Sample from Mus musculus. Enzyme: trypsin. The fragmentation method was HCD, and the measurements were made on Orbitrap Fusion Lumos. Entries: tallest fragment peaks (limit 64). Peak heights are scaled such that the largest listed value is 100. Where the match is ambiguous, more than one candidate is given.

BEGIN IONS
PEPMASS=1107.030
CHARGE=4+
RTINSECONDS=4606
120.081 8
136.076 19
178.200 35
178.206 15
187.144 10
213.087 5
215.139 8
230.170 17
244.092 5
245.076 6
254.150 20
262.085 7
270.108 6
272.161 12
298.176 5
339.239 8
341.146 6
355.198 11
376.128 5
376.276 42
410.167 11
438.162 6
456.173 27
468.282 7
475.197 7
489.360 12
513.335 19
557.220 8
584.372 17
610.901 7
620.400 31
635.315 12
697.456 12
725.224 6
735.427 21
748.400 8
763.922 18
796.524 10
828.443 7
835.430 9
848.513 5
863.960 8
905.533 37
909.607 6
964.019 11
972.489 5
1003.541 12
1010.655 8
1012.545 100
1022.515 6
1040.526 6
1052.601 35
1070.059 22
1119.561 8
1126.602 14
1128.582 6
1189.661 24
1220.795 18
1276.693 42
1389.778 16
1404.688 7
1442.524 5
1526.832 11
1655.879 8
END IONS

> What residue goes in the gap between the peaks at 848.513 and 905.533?
They sit 57.020 apart, and that matches glycine (G) (residue mass 57.021).

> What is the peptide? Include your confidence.
#1 LGTITPDGADVYSYDEDDM(+15.99)VLDPSLAEHLSHFGIDMLK(+229.16) 0.99

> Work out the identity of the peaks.
imm(F) (120.081), imm(Y) (136.076), internal TI-CO (187.144), internal PD (213.087), internal TI (215.139), intact tag (230.170), internal DGA (244.092), internal DE (245.076), b_3-H2O (254.150), internal PDG (270.108), b_3 (272.161), internal PSL (298.176), internal PDGA (341.146), y_1 (376.276), internal PDGAD (456.173), b_5-H2O (468.282), y_2 (489.360), y_3 (620.400), internal PSLAEH (635.315), y_4 (735.427), y_11²⁺ (763.922), y_12²⁺ (828.443), y_5 (848.513), y_13²⁺ (863.960), y_6 (905.533), y_15²⁺ (964.019), y_16-H2O²⁺ (1003.541), y_16²⁺ (1012.545), b_11-H2O (1022.515), b_11 (1040.526), y_7 (1052.601), y_17²⁺ (1070.059), y_18²⁺ (1126.602), y_8 (1189.661), y_9 (1276.693), y_10 (1389.778), y_11 (1526.832), y_12 (1655.879)

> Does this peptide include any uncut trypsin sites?
No.

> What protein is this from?
Ubiquitin carboxyl-terminal hydrolase 5 (Usp5, P56399), residues 248 to 285.

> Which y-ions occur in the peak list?
y1, y2, y3, y4, y5, y6, y7, y8, y9, y10, y11, y12, y13, y15, y16, y17 and y18.

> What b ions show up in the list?
b3 and b11.